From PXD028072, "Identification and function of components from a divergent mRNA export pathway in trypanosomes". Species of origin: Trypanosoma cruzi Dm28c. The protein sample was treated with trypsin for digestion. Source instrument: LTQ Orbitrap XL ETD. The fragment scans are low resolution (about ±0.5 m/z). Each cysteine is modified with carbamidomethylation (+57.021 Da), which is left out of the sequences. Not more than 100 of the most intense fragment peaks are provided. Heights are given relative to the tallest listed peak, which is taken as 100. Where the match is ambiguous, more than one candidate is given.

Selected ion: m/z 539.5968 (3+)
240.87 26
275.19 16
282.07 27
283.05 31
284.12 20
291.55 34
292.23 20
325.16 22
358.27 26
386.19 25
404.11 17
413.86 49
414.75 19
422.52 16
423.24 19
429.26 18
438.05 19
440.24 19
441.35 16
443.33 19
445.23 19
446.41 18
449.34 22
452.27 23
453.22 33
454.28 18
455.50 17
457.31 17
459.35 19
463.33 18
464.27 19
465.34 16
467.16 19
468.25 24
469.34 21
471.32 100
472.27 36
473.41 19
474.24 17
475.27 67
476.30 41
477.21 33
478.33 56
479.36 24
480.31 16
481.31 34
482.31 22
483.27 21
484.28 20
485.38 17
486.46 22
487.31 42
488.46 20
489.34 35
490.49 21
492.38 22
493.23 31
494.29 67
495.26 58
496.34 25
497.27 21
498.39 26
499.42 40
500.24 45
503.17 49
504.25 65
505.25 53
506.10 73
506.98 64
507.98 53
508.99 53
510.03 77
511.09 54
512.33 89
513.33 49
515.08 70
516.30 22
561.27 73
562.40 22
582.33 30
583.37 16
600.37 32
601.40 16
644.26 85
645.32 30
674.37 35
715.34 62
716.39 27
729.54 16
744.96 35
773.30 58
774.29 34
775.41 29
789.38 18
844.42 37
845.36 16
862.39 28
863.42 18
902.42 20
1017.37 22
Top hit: unidentified
Neutral mass: 1615.769 Da